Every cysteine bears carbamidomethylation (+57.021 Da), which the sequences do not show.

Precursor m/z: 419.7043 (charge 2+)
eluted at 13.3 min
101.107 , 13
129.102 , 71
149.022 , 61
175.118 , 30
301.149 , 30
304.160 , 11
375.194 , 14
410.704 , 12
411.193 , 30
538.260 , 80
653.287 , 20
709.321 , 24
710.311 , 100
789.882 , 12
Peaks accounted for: y1 +R (175.118), y2 +E (304.160), y3 +A (375.194), y4 +Y (538.260), y5 +N[Deamidated] (653.287), y6 +G (710.311), b3 +KGN[Deamidated] (301.149), a1 (101.107), precursor-17^2+ (411.193)
Proposed sequence: KGN[Deamidated]YAER
Chance of being right: 99%
Share of listed intensity explained: 65%
Bonds covered: 6 of 6
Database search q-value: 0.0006
Precursor neutral mass: 837.394 Da
Order not fixed by the main ion series: none

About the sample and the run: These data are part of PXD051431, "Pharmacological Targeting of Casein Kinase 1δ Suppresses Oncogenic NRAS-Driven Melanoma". Sample source (organism): Homo sapiens. Sample details: material: cells; treatment: bait: FLAG-S-USP46; extract: tandem affinity purification (anti-FLAG then S-protein). The enzyme used for digestion was trypsin. Peptides were fragmented with HCD and the spectra were recorded on Q Exactive.